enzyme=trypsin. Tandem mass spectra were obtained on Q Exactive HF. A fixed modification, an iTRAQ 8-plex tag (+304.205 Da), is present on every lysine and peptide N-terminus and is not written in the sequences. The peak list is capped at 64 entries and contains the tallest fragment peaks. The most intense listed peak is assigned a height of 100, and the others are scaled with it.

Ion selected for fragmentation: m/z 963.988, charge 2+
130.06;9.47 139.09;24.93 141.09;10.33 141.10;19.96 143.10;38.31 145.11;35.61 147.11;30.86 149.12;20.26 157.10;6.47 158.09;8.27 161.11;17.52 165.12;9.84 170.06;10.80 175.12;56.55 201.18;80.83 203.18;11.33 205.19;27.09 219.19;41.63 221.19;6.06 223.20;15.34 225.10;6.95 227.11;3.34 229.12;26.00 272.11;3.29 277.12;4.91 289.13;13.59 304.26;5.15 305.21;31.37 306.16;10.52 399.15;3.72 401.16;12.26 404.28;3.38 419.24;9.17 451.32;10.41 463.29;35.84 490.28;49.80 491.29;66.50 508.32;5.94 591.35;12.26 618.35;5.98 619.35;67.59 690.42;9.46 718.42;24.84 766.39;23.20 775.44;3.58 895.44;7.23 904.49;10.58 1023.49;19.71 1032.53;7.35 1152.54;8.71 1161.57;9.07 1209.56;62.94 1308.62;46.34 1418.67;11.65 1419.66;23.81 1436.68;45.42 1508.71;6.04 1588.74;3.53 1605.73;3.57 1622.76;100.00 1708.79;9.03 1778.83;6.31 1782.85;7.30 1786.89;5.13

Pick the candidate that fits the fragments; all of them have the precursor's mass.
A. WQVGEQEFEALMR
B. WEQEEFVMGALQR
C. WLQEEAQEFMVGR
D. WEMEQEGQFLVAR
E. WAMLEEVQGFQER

WQVGEQEFEALMR (A). For the b and y ions, the match counts are 18 for A, 3 for B, 3 for C, 3 for D and 3 for E.

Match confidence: 99%
Peak annotations:
157.10: internal-VG
158.09: y1-NH3
175.12: y1
277.12: internal-EF
289.13: y2-NH3
305.21: cleaved tag
306.16: y2
419.24: y3
463.29: a1
490.28: y4
491.29: b1
591.35: a2
619.35: b2
690.42: a3
718.42: b3
766.39: y6
775.44: b4
895.44: y7
904.49: b5
1023.49: y8
1032.53: b6
1152.54: y9
1161.57: b7
1209.56: y10
1308.62: y11
1418.67: y12-H2O
1436.68: y12